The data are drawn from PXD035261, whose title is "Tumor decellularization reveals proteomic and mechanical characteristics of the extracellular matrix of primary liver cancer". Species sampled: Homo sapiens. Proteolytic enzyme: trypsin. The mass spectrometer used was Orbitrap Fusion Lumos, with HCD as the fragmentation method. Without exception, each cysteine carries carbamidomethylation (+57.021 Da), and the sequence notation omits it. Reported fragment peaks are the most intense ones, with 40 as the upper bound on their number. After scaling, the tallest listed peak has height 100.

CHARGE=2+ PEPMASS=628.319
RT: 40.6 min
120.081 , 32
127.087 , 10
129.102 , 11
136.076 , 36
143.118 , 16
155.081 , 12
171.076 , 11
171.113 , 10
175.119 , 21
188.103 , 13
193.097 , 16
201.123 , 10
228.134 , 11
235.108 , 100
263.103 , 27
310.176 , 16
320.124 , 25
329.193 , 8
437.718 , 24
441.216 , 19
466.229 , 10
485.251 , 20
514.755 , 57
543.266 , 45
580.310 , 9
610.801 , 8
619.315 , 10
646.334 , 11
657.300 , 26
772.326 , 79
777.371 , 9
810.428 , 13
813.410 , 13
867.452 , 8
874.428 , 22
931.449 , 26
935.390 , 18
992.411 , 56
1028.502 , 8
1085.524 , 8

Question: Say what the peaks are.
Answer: 175.119 y1+ +R; 329.193 y3+ +GP; 646.334 y6+ +GLM[+15.9949]; 777.371 y7+ +M; 874.428 y8+ +P; 437.718 y8++; 931.449 y9+ +G; 466.229 y9++; 1028.502 y10+ +P; 514.755 y10++; 1085.524 y11+ +G; 543.266 y11++; 171.113 b2+ +GL; 228.134 b3+ +G; 810.428 y8-CH4SO+; 867.452 y9-CH4SO+; 143.118 a2+; 619.315 precursor-H2O++

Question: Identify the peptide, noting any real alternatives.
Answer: GLGPGPMGLM[+15.9949]GPR - 95%

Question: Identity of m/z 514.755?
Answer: m/z 514.755 is due to y10++, that is, the last 10 residues (PGPMGLMGPR), charge 2+.

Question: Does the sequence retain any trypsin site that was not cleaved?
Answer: No, none.